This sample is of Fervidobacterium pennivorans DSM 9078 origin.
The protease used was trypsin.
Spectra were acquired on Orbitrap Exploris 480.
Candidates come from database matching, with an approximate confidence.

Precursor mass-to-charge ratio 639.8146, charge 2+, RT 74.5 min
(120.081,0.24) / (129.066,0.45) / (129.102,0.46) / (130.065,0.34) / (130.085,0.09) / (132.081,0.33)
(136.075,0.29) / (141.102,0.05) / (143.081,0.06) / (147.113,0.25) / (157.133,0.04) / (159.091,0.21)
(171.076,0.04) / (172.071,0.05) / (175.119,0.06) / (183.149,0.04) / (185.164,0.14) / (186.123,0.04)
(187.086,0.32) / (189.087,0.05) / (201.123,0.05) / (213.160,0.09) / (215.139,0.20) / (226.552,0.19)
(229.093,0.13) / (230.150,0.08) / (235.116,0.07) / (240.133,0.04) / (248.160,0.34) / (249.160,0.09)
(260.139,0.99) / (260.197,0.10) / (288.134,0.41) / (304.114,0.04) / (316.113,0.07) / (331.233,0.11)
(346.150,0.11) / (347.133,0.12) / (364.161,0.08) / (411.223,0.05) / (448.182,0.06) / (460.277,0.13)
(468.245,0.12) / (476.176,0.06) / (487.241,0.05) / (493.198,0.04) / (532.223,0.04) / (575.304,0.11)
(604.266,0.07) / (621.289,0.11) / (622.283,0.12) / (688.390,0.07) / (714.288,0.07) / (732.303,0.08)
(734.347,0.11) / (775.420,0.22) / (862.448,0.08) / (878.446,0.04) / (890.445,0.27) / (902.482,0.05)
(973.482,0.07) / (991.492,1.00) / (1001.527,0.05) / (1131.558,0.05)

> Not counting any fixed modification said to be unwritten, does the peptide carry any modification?
No, nothing to report.

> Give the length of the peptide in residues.
The peptide has 11 residues.

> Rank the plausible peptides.
TWTDSLDEALK
Est. probability: 0.99
Competing matches: none in contention

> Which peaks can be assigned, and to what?
129.102 [y_1-H2O]; 130.085 [y_1-NH3]; 147.113 [y_1]; 159.091 [W immonium]; 201.123 [internal SL]; 260.139 [a_2]; 260.197 [y_2]; 288.134 [b_2]; 304.114 [internal TDS]; 316.113 [internal DEA]; 331.233 [y_3]; 460.277 [y_4]; 487.241 [y_9-H2O(2+)]; 575.304 [y_5]; 688.390 [y_6]; 775.420 [y_7]; 890.445 [y_8]; 973.482 [y_9-H2O]; 991.492 [y_9]

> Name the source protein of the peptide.
Urocanate hydratase (hutU, H9UEG2), residues 207 to 217.

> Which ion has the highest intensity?
The ion at m/z 991.492 is y_9, corresponding to the last 9 residues (TDSLDEALK), charge 1+.

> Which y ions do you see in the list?
y1, y2, y3, y4, y5, y6, y7, y8 and y9.

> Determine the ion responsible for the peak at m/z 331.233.
The annotation at m/z 331.233 is y_3, which stands for the last 3 residues (ALK), charge 1+.